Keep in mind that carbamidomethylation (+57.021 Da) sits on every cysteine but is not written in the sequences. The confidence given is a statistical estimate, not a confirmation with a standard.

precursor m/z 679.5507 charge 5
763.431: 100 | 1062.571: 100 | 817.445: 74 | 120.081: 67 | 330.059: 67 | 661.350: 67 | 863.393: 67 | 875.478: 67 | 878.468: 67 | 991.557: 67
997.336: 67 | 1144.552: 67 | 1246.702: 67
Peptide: GTEIVANAIADSEAFSIAGGGDTLAAIDLFGIADK
Assignment confidence: 60%
Other contenders: anything else, 40%
Precursor neutral mass: 3392.717 Da
Identified fragments: [(763.431, "y7"), (878.468, "y8 +D"), (991.557, "y9 +I"), (1062.571, "y10 +A"), (1246.702, "y12 +LA"), (120.081, "imm F")]

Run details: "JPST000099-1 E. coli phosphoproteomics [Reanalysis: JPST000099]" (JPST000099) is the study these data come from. Taxonomy: Escherichia coli. Sample conditions: extract: phosphopeptide enrichment. The protein sample was treated with trypsin for digestion. Data acquired on TripleTOF 5600.